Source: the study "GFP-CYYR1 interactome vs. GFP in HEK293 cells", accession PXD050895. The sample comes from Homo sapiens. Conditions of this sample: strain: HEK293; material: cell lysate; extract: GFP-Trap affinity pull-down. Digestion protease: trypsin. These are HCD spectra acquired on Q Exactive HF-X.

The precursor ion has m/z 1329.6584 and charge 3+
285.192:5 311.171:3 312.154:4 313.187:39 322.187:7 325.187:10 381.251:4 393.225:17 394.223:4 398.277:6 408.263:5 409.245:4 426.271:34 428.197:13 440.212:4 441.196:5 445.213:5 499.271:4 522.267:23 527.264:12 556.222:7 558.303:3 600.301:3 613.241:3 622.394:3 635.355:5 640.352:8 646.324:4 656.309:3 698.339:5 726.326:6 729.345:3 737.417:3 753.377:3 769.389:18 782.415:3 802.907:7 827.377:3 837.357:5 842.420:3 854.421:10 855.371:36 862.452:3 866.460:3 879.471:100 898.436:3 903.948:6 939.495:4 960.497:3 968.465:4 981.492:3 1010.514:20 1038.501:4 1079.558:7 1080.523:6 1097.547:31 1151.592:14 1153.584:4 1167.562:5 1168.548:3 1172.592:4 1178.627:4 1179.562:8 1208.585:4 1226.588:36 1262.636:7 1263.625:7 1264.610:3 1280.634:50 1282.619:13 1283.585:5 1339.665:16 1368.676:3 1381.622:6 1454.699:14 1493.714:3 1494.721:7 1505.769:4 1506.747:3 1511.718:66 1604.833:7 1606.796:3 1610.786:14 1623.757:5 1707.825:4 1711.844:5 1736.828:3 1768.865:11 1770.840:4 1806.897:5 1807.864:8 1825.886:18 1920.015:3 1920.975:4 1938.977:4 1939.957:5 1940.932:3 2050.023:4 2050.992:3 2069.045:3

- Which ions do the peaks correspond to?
  - y2, 322.187
- y3, 393.225
- y4, 522.267
- y5, 635.355
- y6, 782.415
- y7, 879.471
- y8, 1010.514
- y9, 1097.547
- y10, 1226.588
- y11, 1339.665
- y12, 1454.699
- y13, 1511.718
- y14, 1610.786
- y15, 1711.844
- y16, 1768.865
- y17, 1825.886
- y18, 1938.977
- b3, 313.187
- b4, 426.271
- b6, 622.394
- b7, 737.417
- b8, 866.460
- b9, 981.492
- b10, 1038.501
- b11, 1151.592
- b12, 1280.634
- b14, 1505.769
- b15, 1604.833
- b16, 1707.825
- b17, 1806.897
- y7-NH3, 862.452
- y9-NH3, 1080.523
- y10-H2O, 1208.585
- y13-H2O, 1493.714
- y17-H2O, 1807.864
- y18-H2O, 1920.975
- y19-H2O, 2050.023
- y19-NH3, 2050.992
- b4-H2O, 408.263
- b4-NH3, 409.245
- b12-H2O, 1262.636
- b12-NH3, 1263.625
- a3, 285.192
- a4, 398.277
- int. PVD, 312.154
- int. PQV, 325.187
- int. PQVC, 428.197
- int. PVDE, 441.196
- int. CVIE, 445.213
- int. PQVCV, 527.264
- int. PVDED, 556.222
- int. PQVCVI, 640.352

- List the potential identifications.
  QALIPVDEDGLEPQVCVIELGGTVGDIESMPFIEAFR 0.99

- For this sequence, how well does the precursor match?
  The calculated m/z equals 1329.6637; accordingly, the error equals -4.0 ppm.